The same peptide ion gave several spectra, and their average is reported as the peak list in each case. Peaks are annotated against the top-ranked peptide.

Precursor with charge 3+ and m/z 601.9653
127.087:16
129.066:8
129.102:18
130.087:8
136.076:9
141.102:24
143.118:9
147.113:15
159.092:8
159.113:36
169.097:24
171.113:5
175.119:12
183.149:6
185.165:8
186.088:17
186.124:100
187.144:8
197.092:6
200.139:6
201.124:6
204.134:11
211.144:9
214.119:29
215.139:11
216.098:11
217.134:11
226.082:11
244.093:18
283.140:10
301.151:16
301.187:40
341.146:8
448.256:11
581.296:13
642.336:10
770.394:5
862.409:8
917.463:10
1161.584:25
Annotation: [(129.10, "y1-H2O"), (130.09, "y1-NH3"), (147.11, "y1"), (186.09, "int(QG)"), (186.12, "a2"), (197.09, "b2-NH3"), (204.13, "y2"), (214.12, "b2"), (216.10, "int(NE-CO)"), (226.08, "int(NE-H2O)"), (244.09, "int(NE)"), (283.14, "b3-H2O"), (301.15, "b3"), (301.19, "y3"), (341.15, "int(NEP)"), (448.26, "y4"), (581.30, "y10++"), (642.34, "y6"), (770.39, "y7"), (917.46, "y8"), (1161.58, "y10")]
Proposed sequence: NVSVNEPFFQGHFPGK
Confidence: very high
PTMs: none
Bond coverage: 10 of 15
Organism: Escherichia coli

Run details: The sample derives from Escherichia coli. Fragmentation method: HCD.